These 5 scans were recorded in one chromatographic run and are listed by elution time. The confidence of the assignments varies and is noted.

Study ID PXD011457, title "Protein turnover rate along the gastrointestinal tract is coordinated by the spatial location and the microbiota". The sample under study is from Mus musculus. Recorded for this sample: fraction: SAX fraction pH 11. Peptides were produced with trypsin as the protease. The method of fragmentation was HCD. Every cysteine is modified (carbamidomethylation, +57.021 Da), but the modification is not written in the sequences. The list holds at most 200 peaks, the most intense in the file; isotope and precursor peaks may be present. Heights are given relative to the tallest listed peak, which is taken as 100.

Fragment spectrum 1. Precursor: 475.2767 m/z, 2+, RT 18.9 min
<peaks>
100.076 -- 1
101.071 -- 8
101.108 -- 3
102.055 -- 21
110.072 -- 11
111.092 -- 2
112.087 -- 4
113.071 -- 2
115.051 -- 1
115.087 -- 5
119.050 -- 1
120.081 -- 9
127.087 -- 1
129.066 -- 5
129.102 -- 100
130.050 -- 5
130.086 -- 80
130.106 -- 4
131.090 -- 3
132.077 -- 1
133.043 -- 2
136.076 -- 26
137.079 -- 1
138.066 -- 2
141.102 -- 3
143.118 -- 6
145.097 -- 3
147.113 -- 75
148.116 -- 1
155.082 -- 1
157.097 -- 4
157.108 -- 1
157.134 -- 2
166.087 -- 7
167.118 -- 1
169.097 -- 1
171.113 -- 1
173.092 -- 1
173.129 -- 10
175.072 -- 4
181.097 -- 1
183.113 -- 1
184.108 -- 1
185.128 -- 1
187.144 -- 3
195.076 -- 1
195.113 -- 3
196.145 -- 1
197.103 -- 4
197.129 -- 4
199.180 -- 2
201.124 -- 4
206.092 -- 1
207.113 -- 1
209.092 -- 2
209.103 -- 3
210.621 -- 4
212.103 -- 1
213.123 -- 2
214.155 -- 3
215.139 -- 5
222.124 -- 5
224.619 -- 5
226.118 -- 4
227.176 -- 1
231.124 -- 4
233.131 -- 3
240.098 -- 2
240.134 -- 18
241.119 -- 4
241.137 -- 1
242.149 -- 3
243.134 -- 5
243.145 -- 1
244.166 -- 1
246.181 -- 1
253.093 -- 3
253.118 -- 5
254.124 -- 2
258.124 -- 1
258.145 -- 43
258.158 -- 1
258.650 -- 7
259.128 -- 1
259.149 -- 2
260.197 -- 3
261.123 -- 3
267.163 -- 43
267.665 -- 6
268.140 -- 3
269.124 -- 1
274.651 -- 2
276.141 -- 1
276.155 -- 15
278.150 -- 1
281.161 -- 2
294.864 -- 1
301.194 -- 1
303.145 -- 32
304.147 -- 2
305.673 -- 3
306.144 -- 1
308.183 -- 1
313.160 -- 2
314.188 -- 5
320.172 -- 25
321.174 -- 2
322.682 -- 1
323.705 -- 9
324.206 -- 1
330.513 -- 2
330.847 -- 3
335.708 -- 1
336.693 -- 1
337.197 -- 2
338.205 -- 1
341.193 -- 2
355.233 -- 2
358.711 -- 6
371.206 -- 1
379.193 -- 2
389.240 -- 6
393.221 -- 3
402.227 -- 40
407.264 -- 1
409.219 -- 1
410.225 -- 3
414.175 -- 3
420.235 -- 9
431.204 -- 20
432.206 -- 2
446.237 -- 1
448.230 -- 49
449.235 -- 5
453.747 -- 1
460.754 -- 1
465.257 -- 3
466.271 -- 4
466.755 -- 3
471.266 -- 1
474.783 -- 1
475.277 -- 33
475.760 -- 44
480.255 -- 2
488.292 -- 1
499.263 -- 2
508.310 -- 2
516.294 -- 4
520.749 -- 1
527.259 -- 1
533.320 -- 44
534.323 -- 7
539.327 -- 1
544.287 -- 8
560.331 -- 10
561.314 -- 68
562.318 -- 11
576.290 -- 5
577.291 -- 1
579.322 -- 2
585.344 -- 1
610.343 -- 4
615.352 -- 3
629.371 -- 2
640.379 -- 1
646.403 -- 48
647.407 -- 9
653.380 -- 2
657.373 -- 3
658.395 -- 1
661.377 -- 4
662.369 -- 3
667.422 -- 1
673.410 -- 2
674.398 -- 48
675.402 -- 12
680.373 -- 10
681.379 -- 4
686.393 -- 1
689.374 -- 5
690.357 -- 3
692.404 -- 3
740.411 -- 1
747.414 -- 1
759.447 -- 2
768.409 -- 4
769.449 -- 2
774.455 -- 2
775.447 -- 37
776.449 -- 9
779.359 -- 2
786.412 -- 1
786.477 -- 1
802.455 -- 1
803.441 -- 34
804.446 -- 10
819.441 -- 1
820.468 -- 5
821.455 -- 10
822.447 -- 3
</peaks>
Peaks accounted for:
101.07 → imm Q
101.11 → imm K
102.06 → imm E
112.09 → imm R-NH3
129.10 → y1-H2O
130.09 → y1-NH3
130.11 → y1-H2O isotope
131.09 → y1-NH3 isotope
136.08 → imm Y
137.08 → imm Y isotope
147.11 → y1
148.12 → y1 isotope
199.18 → internal-IL-CO
214.16 → internal-QI-CO
215.14 → internal-LE-CO
227.18 → internal-IL
242.15 → internal-QI
243.13 → internal-LE
258.15 → y2-H2O
259.13 → y2-NH3
276.16 → y2
281.16 → b4 2+
303.15 → b2-NH3
304.15 → b2-NH3 isotope
320.17 → b2
321.17 → b2 isotope
355.23 → internal-QIL
389.24 → y3
393.22 → b6-H2O 2+
402.23 → b6 2+
420.24 → a3
431.20 → b3-NH3
432.21 → b3-NH3 isotope
448.23 → b3
449.24 → b3 isotope
466.27 → precursor-H2O 2+
475.28 → precursor 2+
533.32 → a4
534.32 → a4 isotope
544.29 → b4-NH3
561.31 → b4
562.32 → b4 isotope
646.40 → a5
647.41 → a5 isotope
657.37 → b5-NH3
674.40 → b5
675.40 → b5 isotope
769.45 → y6-NH3
775.45 → a6
776.45 → a6 isotope
786.41 → b6-NH3
786.48 → y6
803.44 → b6
804.45 → b6 isotope
Candidate: YRQILEK [tentative, 40%]
Measured neutral mass: 948.539 Da

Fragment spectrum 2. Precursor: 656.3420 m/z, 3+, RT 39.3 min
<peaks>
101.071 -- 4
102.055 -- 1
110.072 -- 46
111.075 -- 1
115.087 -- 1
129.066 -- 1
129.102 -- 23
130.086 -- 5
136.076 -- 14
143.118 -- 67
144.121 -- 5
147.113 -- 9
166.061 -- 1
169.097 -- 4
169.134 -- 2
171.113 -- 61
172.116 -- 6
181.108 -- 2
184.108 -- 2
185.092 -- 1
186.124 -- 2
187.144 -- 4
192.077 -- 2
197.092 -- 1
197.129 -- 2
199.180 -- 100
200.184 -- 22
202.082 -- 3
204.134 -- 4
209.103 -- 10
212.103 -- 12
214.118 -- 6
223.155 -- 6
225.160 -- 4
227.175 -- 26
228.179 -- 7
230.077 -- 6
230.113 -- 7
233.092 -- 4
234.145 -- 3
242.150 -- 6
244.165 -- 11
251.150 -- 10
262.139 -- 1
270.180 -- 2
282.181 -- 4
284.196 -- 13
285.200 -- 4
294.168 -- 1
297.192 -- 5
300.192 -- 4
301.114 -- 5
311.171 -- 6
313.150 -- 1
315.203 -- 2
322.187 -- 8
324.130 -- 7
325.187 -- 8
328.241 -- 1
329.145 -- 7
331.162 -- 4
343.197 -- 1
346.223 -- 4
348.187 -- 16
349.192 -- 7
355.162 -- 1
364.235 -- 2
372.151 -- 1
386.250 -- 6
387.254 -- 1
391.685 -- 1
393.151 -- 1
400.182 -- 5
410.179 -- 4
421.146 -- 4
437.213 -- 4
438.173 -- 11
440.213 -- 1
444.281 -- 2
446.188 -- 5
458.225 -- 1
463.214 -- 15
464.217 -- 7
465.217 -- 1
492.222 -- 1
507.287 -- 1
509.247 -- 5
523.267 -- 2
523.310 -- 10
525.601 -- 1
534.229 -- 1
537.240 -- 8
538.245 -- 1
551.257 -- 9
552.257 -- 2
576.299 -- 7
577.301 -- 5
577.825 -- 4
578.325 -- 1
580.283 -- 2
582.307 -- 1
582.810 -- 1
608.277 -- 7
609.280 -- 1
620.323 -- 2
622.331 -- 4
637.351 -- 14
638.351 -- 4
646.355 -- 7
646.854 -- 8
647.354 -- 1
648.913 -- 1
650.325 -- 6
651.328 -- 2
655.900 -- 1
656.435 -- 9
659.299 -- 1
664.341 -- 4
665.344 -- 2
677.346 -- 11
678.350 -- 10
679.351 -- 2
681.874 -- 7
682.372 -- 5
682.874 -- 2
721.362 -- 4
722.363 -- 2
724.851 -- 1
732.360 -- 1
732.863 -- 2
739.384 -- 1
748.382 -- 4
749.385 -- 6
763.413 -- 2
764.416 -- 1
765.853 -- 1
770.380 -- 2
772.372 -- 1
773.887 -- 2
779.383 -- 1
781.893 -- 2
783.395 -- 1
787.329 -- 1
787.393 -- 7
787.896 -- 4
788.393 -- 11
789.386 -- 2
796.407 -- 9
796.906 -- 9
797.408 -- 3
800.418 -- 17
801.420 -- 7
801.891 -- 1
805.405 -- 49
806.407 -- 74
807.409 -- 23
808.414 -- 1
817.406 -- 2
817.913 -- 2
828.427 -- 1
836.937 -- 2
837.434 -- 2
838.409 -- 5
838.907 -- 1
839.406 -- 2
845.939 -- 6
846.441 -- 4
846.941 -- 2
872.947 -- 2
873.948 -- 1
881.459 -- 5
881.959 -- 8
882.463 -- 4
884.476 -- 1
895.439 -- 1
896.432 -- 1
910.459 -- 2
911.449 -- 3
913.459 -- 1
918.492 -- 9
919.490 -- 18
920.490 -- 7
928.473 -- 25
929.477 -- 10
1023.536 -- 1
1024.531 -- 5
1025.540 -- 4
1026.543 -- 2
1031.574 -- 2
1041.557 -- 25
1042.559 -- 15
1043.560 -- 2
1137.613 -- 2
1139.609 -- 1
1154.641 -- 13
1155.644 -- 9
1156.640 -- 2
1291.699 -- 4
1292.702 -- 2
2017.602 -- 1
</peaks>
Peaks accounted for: nothing assigned
Candidate: no confident match
Measured neutral mass: 1966.004 Da

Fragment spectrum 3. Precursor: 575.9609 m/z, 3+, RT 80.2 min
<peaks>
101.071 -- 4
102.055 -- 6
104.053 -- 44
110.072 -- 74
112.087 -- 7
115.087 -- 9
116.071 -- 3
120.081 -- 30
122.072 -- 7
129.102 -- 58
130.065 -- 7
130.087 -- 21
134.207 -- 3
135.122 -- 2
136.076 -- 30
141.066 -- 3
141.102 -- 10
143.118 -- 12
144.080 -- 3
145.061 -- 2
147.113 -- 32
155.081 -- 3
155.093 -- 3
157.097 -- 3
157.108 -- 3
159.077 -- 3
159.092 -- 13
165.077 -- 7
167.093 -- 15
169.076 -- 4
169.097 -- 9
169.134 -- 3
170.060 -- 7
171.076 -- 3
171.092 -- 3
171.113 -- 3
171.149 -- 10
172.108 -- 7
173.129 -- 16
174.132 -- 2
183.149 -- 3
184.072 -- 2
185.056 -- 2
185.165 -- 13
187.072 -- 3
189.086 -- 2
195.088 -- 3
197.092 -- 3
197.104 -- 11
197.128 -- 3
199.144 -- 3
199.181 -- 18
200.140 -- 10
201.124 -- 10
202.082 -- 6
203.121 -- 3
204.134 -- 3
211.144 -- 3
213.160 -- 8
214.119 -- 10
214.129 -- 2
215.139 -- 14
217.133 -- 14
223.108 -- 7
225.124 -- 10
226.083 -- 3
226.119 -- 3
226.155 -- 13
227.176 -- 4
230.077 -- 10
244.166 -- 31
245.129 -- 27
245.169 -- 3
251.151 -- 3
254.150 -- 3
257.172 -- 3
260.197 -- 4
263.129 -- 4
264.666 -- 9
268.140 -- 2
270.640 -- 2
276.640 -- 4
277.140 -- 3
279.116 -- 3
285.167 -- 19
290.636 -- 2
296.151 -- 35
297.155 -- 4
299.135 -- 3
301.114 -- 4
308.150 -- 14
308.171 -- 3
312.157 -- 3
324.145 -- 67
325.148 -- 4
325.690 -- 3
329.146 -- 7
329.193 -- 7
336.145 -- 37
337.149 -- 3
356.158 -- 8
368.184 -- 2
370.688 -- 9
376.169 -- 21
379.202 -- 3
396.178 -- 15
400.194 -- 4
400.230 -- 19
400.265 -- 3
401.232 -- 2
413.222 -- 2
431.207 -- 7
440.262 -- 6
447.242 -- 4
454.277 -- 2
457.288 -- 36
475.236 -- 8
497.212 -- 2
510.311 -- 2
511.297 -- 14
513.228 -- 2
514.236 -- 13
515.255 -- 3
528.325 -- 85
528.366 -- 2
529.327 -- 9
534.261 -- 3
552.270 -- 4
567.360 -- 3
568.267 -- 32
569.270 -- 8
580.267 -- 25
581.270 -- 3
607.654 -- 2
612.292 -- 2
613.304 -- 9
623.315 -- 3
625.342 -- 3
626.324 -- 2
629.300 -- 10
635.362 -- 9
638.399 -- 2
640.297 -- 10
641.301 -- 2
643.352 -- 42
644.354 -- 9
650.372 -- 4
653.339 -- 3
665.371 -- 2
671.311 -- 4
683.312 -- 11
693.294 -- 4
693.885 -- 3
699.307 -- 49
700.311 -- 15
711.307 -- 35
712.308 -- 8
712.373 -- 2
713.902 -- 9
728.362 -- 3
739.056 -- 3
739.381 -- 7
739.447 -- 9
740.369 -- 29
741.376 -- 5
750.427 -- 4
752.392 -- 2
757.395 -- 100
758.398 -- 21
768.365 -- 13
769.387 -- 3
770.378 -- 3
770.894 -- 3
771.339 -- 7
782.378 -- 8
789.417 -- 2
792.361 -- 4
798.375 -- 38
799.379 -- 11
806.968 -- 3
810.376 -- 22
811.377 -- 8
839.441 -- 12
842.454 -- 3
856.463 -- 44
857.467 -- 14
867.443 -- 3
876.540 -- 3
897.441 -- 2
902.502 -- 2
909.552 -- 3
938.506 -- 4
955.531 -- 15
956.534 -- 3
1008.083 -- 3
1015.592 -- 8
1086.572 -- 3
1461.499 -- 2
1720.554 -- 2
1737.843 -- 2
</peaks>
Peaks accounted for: nothing assigned
Candidate: not identified
Measured neutral mass: 1724.861 Da

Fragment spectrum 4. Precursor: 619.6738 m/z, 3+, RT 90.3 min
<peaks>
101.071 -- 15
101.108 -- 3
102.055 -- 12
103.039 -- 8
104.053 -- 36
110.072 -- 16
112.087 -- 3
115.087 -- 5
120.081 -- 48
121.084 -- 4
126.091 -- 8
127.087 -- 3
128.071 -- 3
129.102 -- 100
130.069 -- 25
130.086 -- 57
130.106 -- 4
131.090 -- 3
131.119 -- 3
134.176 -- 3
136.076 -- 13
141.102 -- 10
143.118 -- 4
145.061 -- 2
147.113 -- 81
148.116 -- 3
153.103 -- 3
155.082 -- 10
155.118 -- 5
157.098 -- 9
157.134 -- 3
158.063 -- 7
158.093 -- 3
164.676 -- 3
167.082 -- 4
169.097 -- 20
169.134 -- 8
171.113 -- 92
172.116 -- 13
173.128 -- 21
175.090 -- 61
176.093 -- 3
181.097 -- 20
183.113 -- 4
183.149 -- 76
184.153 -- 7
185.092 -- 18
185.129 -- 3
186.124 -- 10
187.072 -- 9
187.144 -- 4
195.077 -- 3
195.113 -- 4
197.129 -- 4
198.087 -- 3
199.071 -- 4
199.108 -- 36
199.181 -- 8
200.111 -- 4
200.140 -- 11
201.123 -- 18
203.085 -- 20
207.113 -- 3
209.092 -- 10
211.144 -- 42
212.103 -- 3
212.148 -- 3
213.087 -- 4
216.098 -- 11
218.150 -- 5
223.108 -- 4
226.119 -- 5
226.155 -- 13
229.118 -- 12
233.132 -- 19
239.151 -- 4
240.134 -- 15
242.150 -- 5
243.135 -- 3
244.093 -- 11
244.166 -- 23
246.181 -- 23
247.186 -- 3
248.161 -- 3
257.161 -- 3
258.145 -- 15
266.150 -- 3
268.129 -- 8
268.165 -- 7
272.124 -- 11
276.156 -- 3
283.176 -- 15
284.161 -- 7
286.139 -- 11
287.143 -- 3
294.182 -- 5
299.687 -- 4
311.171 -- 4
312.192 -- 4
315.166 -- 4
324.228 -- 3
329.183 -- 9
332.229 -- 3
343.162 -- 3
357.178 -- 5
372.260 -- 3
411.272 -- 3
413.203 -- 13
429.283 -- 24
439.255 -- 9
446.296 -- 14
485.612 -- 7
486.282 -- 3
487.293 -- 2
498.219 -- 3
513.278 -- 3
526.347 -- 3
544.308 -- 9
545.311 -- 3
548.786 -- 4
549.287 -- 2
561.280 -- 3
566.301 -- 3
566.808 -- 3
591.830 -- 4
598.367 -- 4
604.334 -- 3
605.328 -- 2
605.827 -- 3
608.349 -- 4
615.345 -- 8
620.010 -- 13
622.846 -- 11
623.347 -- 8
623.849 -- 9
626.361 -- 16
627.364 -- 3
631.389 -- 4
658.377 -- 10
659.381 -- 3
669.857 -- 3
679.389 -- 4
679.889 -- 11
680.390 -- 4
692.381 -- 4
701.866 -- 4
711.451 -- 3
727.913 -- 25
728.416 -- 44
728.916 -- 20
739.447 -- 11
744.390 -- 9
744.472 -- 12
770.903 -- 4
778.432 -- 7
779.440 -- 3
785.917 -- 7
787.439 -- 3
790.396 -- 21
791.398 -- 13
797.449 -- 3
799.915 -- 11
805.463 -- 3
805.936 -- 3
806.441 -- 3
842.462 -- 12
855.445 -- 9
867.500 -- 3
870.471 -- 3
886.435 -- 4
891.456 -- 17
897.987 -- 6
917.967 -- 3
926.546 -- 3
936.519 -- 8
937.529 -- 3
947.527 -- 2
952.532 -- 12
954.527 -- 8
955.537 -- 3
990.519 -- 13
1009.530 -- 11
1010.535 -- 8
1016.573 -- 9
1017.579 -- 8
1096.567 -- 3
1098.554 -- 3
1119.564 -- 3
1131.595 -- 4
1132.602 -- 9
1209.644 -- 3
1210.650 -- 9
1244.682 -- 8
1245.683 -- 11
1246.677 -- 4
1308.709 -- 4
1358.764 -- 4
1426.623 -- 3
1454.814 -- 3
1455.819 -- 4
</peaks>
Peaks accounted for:
101.07 → imm Q
101.11 → imm K
102.06 → a1
112.09 → imm R-NH3
129.10 → y1-H2O
130.07 → y2-NH3 2+
130.09 → y1-NH3
130.11 → y1-H2O isotope
131.09 → y1-NH3 isotope
147.11 → y1
148.12 → y1 isotope
216.10 → a2
244.09 → b2
258.15 → y2-H2O
276.16 → y2
513.28 → b4
598.37 → a5
604.33 → y5
608.35 → b5-H2O
626.36 → b5
627.36 → b5 isotope
711.45 → a6
739.45 → b6
790.40 → y7
791.40 → y7 isotope
867.50 → b7
926.55 → a8
936.52 → b8-H2O
937.53 → b8-H2O isotope
954.53 → b8
955.54 → b8 isotope
990.52 → y9
Candidate: ENRLLLQSIGETNIEK [leaning, 80%]
Measured neutral mass: 1856.000 Da
Looks chimeric with: VGDAIPSVEVFEGEPGKK [z=3] - b2 157.10, b3 272.12, y3 332.23, b4 343.16, y4 429.28, y6 615.35, y7 744.39, y8 891.46, y10 1119.56

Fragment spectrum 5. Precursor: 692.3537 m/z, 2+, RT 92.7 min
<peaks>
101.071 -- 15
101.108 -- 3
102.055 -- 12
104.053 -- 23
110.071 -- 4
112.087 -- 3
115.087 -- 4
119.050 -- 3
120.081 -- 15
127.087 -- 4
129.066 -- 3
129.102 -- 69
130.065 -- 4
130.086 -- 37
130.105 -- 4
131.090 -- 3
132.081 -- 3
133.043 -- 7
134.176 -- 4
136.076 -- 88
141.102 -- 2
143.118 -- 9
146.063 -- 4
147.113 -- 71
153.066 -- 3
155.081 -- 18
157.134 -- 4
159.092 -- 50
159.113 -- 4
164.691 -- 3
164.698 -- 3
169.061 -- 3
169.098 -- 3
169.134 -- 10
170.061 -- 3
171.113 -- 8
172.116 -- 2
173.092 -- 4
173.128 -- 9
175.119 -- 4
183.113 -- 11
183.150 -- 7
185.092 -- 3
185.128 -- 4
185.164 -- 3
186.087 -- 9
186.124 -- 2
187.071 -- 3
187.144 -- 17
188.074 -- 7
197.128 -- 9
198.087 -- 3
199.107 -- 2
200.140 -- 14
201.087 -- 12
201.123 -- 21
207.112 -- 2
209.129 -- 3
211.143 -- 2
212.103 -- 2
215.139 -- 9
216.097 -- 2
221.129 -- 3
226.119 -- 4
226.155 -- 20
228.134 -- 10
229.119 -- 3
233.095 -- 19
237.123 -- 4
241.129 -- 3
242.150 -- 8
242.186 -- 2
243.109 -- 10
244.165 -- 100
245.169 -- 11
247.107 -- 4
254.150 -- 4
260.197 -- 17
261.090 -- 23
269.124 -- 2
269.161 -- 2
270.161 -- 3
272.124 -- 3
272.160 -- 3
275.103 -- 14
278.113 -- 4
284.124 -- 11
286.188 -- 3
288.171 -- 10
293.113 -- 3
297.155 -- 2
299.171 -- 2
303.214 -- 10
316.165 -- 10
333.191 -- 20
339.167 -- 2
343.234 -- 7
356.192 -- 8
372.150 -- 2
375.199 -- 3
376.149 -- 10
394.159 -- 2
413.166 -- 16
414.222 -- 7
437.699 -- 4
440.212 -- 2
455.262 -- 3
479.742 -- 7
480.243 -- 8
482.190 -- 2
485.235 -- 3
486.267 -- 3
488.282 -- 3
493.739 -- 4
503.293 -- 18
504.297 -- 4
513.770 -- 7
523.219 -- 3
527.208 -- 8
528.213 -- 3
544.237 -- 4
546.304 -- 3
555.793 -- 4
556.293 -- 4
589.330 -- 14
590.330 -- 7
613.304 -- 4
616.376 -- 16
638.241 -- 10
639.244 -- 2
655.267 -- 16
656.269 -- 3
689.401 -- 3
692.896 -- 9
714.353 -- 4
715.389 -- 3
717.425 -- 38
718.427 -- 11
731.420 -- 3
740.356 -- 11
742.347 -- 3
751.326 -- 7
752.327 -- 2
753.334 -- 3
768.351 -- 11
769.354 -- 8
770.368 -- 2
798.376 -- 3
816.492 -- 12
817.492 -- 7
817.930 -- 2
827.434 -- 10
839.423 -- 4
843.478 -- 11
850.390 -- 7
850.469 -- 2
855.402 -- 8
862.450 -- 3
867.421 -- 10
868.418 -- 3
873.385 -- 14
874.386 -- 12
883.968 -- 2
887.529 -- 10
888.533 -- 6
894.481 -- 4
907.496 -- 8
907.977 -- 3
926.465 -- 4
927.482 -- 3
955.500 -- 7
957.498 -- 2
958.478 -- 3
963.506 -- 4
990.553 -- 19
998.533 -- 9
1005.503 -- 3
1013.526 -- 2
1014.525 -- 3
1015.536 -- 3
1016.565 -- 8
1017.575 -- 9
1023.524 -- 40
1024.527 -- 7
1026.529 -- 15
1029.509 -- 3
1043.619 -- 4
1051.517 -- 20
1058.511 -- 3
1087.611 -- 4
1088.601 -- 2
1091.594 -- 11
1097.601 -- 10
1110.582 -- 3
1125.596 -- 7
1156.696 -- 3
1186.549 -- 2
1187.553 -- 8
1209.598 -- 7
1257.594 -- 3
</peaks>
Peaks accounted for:
101.11 → imm K
102.06 → a1
112.09 → imm R-NH3
120.08 → imm F
129.10 → y1-H2O
130.09 → y1-NH3
130.11 → y1-H2O isotope
131.09 → y1-NH3 isotope
136.08 → imm Y
147.11 → y1
159.09 → imm W
254.15 → internal-GPV
275.10 → b2-H2O
293.11 → b2
316.17 → y2-NH3
333.19 → y2
376.15 → b3-H2O
394.16 → b3
523.22 → b4-H2O
546.30 → y9 2+
798.38 → b6
843.48 → y7
855.40 → b7
990.55 → y8
1023.52 → a9
1024.53 → a9 isotope
1051.52 → b9
1091.59 → y9
Candidate: [+42.0106]-SYTFTRGPVWK [tentative, 60%]
Measured neutral mass: 1382.693 Da
Looks chimeric with: MEVDRQNLAEAVTLAERK [z=3] - b2 261.09, y2 303.21, y4 503.29, y5 616.38, y6 717.43, y7 816.49, b7 873.39, y8 887.53, y9 1016.57, y10 1087.61, b10 1186.55, b11 1257.59